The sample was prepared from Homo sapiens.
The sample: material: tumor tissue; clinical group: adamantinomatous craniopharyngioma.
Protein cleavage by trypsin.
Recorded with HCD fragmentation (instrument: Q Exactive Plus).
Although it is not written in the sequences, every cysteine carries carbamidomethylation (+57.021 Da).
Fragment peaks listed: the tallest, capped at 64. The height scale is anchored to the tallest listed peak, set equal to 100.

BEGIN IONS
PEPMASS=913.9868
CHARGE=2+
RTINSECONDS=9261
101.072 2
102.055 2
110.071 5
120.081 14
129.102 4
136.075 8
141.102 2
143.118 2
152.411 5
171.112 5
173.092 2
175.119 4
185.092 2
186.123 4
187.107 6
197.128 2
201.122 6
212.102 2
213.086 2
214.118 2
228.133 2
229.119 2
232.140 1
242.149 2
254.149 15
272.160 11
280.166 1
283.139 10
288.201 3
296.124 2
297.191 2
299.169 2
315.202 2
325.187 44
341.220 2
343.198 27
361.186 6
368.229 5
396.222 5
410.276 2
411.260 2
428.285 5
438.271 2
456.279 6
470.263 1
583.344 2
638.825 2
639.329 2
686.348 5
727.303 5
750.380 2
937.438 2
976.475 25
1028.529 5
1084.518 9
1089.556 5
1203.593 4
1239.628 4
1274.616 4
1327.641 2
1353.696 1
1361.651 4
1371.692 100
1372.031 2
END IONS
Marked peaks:
1371.692 → y12+
325.187 → b4-H2O+
343.198 → b4+
976.475 → y8+
254.149 → b3-H2O+
272.160 → b3+
283.139 → int(PAN)
456.279 → b5+
686.348 → y12++
396.222 → int(IPAN)
428.285 → a5+
171.112 → b2+
1089.556 → y9+
1203.593 → y10+
175.119 → y1+
288.201 → y2+
299.169 → int(ANL)
102.055 → immonium E
143.118 → a2+
438.271 → b5-H2O+
750.380 → y6+
315.202 → a4+
228.133 → int(NL)
173.092 → int(TA)
Sequence: GLTAIPANLPETMTEIR
P(correct): 99%
Mods: none; Formula: C79H135N21O26S; Calculated monoisotopic mass: 1825.9608 Da; Precursor error: -1.0 ppm; Bond coverage: 10 of 16; Order not shown by the fragments: G1-L2, P6-A7, P10-E11, T12-E15